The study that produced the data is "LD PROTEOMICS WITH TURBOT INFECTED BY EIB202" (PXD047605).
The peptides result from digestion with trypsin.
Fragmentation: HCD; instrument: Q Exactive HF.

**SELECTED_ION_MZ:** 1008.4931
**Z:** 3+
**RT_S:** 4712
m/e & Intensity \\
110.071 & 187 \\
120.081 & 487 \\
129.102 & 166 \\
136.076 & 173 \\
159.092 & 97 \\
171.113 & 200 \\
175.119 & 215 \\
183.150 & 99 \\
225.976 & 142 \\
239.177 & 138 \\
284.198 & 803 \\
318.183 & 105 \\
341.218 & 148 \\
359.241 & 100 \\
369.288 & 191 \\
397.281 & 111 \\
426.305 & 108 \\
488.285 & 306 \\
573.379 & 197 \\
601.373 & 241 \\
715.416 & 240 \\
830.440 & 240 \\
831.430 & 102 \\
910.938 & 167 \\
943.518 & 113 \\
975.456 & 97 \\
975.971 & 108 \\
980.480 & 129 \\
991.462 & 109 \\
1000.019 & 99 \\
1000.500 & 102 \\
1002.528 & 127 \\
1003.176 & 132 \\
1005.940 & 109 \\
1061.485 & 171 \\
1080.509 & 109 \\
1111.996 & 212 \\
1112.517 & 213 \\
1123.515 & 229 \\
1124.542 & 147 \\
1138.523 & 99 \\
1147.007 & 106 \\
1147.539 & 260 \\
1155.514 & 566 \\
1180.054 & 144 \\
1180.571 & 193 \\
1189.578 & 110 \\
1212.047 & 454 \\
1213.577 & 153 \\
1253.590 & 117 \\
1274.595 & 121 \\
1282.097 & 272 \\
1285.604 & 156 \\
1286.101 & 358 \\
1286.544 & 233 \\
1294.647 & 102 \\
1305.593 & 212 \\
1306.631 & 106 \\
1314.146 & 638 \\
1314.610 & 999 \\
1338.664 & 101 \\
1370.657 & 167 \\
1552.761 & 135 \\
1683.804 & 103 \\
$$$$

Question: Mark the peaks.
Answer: {"175.12": "y1 +R", "359.24": "y3 +AL", "488.29": "y4 +E", "715.42": "y6 +QV", "830.44": "y7 +D", "943.52": "y8 +L", "1294.65": "y11 +FGM[Oxidation]", "1552.76": "y14 +SGN", "1683.80": "y15 +M", "910.94": "y16^2+ +H", "975.46": "y17^2+ +E", "1061.49": "y19^2+ +GD", "1112.00": "y20^2+ +T", "1155.51": "y21^2+ +S", "1212.05": "y22^2+ +L", "1285.60": "y23^2+ +F", "1370.66": "y25^2+ +LG", "171.11": "b2 +LG", "284.20": "b3 +L", "397.28": "b4 +L", "601.37": "b6 +GF", "1123.52": "y21-CH4SO^2+", "1147.01": "y21-NH3^2+", "1180.05": "y22-CH4SO^2+", "1253.59": "y23-CH4SO^2+", "1305.59": "y24-NH3^2+", "369.29": "a4", "573.38": "a6", "318.18": "int(LGF)", "341.22": "int(GLLG)", "110.07": "imm. H", "120.08": "imm. F", "1286.10": "y23^2+ isotope"}

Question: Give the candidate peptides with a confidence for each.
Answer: LGLLGFLSTGDEHMSGNFGM[Oxidation]LDQVEALR
P(correct): 0.99

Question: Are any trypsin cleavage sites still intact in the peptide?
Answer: Missed cleavages: none.